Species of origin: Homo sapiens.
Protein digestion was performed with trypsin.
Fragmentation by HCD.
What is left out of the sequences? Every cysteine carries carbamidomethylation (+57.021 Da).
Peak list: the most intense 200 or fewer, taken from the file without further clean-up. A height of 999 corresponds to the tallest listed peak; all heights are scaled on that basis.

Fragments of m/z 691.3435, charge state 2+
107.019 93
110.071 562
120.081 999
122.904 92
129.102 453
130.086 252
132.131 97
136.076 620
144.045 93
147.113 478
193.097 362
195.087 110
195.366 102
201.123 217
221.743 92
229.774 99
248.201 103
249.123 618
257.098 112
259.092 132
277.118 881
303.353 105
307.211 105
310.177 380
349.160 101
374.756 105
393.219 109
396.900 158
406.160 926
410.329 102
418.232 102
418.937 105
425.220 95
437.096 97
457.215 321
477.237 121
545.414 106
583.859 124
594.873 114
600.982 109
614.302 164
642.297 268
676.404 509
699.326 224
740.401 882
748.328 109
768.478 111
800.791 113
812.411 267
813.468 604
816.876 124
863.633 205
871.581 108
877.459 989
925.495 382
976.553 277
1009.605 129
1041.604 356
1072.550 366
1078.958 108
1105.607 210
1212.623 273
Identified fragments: 147.113 -> y1+ +K; 310.177 -> y2+ +Y; 457.215 -> y3+ +M[Oxidation]; 740.401 -> y6+ +GIL; 877.459 -> y7+ +H; 277.118 -> b2+ +FE; 406.160 -> b3+ +E; 642.297 -> b5+ +VH; 812.411 -> b7+ +GI; 925.495 -> b8+ +L; 129.102 -> y1-H2O+; 130.086 -> y1-NH3+; 676.404 -> y6-CH4SO+; 813.468 -> y7-CH4SO+; 249.123 -> a2+; 195.087 -> internal HG; 259.092 -> internal EE; 110.071 -> Imm-H; 120.081 -> Imm-F; 136.076 -> Imm-Y
Putative IDs:
1) FEEVHGILM[Oxidation]YK | 99%
Molecular formula: C64H96N14O18S | Calculated monoisotopic mass: 1380.6748 Da | Intensity explained: 64% | Backbone bonds with an ion: 8 of 10 | From protein: Sulfotransferase 1E1 (SULT1E1, P49888) | Residues: 11-21 | Protein's organism: Homo sapiens | Neutral mass: 1380.672 Da | Order not fixed by the main ion series: F1-E2, G6-I7